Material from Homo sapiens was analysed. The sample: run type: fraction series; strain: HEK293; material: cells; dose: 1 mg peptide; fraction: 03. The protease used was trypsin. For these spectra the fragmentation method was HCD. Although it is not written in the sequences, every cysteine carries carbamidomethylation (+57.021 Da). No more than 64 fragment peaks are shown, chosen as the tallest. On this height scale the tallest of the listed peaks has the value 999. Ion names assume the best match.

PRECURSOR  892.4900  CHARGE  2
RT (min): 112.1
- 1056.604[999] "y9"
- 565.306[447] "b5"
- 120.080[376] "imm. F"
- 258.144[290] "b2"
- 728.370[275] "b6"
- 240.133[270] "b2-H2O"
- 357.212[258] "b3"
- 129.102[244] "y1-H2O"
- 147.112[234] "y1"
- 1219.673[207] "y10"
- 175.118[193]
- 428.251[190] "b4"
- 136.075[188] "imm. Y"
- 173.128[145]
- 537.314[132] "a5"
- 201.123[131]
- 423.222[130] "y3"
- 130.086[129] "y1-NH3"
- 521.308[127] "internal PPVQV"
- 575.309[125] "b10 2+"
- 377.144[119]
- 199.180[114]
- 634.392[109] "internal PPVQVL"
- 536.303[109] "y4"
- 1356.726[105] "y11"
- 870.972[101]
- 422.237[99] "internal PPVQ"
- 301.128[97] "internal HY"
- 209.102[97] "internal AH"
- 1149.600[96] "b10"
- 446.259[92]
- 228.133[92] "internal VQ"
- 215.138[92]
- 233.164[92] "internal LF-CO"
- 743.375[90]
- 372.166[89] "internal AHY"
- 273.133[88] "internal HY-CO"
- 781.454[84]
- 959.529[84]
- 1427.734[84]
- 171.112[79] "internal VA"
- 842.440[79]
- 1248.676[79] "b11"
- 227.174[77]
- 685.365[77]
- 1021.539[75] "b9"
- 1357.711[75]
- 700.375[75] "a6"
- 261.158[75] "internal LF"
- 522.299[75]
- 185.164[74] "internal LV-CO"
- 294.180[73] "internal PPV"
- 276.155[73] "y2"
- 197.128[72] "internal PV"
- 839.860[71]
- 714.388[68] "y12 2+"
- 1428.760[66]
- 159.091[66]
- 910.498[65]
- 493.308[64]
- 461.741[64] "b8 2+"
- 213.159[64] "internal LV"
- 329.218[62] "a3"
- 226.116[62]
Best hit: [+43.0058]-TLVAHYPPVQVLFEK
Estimated probability: 99%
Error: -0.8 ppm
Protein match: DNA mismatch repair protein Msh6 (MSH6, P52701)
Protein positions: 584-598
Residues the ladder does not order: T1-L2